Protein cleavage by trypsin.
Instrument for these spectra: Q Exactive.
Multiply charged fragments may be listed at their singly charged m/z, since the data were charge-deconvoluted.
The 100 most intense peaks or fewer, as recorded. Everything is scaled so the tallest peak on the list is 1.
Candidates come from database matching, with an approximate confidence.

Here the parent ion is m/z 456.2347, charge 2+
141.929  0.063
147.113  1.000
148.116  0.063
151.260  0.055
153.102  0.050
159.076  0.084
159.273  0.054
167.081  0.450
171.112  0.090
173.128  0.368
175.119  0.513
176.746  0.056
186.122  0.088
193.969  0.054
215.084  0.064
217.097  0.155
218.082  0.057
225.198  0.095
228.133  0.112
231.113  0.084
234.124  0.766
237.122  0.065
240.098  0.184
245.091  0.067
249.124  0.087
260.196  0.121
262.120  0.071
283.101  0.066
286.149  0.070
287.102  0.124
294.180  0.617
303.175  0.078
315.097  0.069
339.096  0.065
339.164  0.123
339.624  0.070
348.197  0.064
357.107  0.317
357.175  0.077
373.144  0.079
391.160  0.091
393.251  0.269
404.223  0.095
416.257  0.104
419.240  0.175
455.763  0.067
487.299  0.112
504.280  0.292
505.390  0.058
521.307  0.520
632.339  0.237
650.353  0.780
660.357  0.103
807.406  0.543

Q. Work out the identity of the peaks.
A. y1 (147.113) | y2 (294.180) | y3 (393.251) | y4 (521.307) | y5 (650.353) | b2 (262.120) | b3 (391.160) | y4-17 (504.280) | y5-18 (632.339) | b2-17 (245.091) | b3-18 (373.144) | a2 (234.124) | internal QV (228.133) | internal EQV-18 (339.164) | internal EQV (357.175) | y1 iso1 (148.116)

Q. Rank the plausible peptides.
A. NFEQVFK, near certain, 98%

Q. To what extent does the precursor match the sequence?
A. The error is 0.0 ppm, given a calculated m/z of 456.2347.